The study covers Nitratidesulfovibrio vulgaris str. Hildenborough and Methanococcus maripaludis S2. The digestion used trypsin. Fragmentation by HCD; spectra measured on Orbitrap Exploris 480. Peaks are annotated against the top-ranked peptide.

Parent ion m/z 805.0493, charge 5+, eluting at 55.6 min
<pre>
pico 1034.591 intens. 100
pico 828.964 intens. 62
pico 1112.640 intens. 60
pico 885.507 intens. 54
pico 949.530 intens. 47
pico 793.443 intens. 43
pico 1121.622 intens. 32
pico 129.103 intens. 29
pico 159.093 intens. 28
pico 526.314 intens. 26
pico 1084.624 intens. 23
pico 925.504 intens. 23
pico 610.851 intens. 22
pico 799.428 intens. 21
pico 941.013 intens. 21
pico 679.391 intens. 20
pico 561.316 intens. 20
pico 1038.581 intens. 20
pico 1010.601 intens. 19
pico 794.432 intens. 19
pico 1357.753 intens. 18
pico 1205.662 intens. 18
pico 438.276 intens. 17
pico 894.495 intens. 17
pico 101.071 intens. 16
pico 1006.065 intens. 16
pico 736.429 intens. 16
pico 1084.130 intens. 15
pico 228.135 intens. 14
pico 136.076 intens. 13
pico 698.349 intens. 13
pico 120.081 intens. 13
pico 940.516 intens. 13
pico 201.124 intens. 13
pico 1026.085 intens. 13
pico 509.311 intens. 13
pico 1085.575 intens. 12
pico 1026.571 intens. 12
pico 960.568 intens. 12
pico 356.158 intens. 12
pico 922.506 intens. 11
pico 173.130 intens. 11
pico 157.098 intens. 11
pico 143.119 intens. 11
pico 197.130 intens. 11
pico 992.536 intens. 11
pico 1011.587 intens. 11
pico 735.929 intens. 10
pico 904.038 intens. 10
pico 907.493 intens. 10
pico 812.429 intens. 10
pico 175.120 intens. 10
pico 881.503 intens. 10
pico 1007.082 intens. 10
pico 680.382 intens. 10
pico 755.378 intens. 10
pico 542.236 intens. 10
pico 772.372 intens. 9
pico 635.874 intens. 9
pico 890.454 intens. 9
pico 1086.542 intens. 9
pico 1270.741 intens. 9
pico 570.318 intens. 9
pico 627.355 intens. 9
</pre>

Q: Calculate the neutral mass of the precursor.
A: First m/z − 1.00728, then × 5: 4020.210 Da.

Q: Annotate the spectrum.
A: Imm-Q (101.07); Imm-F (120.08); a2 (129.10); b2 (157.10); Imm-W (159.09); SL-CO internal (173.13); y1 (175.12); SL internal (201.12); b3 (228.14); b5 (438.28); b6 (509.31); y4 (526.31); y10-NH3++ (627.36); y10++ (635.87); y11++ (679.39); y12++ (735.93); y12++ isotope (736.43); y13++ (793.44); b9 (812.43); y14++ (828.96); y15++ (885.51); b10-H2O (907.49); b10 (925.50); y16-H2O++ (940.52); y16-NH3++ (941.01); y16++ (949.53); y17++ (1006.07); a11 (1010.60); y18-NH3++ (1026.09); y18++ (1034.59); b11 (1038.58); y19++ (1084.13); y19++ isotope (1084.62); y20++ (1112.64); b12-H2O (1121.62); y21++ (1205.66); y10 (1270.74); y11 (1357.75)

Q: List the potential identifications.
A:
- VGAPIATDSLLTVSGAGTWGVGLQLADISFIENLKHTLR, very high, 99%